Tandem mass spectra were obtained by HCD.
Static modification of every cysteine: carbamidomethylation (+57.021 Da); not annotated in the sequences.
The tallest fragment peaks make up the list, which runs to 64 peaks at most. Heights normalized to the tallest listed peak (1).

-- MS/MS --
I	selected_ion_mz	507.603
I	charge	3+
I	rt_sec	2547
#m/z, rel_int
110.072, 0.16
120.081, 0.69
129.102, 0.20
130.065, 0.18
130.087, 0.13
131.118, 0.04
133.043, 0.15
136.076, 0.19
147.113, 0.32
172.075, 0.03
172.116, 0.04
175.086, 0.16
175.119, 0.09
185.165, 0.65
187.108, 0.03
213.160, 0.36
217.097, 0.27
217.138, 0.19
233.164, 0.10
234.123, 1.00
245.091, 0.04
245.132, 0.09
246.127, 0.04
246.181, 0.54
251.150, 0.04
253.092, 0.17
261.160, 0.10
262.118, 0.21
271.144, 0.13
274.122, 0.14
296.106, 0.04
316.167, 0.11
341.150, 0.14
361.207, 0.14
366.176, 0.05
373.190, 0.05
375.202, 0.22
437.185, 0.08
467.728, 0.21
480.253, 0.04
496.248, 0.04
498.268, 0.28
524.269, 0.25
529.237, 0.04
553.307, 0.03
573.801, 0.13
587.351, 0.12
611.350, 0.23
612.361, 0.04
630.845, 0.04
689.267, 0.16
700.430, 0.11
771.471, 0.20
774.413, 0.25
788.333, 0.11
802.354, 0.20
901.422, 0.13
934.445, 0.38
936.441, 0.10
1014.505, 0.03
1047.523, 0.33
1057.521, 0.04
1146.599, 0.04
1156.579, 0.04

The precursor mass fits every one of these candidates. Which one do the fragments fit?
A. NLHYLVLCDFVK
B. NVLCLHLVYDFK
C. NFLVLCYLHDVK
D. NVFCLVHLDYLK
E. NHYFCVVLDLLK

Answer: C

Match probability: 99%
Identified fragments:
110.072,immonium H
120.081,immonium F
129.102,y1-H2O
130.087,y1-NH3
133.043,immonium C(cam)
136.076,immonium Y
147.113,y1
185.165,int(LV-CO)
213.160,int(LV)
233.164,int(FL-CO)
234.123,a2
245.091,b2-NH3
246.127,int(LC-CO)
246.181,y2
251.150,int(LH)
253.092,int(HD)
261.160,int(FL)
262.118,b2
274.122,int(LC)
361.207,y3
366.176,int(LHD)
373.190,int(VLC)
375.202,b3
437.185,int(LCY)
467.728,y7++
480.253,y4-H2O
498.268,y4
524.269,y8++
529.237,int(YLHD)
573.801,y9++
587.351,b5
611.350,y5
774.413,y6
934.445,y7
1047.523,y8
1146.599,y9